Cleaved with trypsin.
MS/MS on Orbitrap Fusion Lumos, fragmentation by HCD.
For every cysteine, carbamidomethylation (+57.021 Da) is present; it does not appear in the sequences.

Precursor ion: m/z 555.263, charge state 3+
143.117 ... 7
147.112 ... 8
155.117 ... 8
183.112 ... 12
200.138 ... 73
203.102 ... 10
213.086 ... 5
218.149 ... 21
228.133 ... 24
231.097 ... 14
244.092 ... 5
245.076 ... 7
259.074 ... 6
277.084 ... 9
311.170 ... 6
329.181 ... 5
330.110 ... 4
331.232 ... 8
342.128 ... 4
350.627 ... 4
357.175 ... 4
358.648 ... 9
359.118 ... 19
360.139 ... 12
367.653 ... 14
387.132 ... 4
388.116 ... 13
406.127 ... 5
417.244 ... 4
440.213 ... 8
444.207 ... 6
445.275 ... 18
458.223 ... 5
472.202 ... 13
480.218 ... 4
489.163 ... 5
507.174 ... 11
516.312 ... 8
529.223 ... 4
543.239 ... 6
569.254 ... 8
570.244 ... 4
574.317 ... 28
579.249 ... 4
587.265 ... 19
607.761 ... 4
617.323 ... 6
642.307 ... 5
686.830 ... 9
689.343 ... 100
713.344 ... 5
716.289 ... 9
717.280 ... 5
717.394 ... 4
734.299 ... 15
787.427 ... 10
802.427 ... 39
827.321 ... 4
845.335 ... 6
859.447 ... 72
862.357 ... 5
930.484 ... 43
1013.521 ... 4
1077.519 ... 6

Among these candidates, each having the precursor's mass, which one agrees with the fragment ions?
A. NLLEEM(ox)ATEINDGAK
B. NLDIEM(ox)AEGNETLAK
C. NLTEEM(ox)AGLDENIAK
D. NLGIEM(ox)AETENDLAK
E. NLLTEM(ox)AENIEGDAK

The answer is C, NLTEEM(ox)AGLDENIAK.

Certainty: 99%
Peak annotations:
y1: 147.112
a2: 200.138
int TE-CO: 203.102
int TE-H2O: 213.086
y2: 218.149
b2: 228.133
int TE: 231.097
int EN: 244.092
int DE: 245.076
int EM(ox)-H2O: 259.074
int EM(ox): 277.084
b3-H2O: 311.170
b3: 329.181
y3: 331.232
int TEE-H2O: 342.128
int ENI: 357.175
int DEN: 359.118
int TEE: 360.139
int EEM(ox)-H2O: 388.116
int EEM(ox): 406.127
b4-H2O: 440.213
y4: 445.275
b4: 458.223
int LDEN: 472.202
int TEEM(ox): 507.174
b5-H2O: 569.254
b5-NH3: 570.244
y5: 574.317
b5: 587.265
y6: 689.343
b6-H2O: 716.289
b6-NH3: 717.280
b6: 734.299
y7: 802.427
b8-NH3: 845.335
y8: 859.447
b8: 862.357
y9: 930.484
y10-CH4SO: 1013.521
y10: 1077.519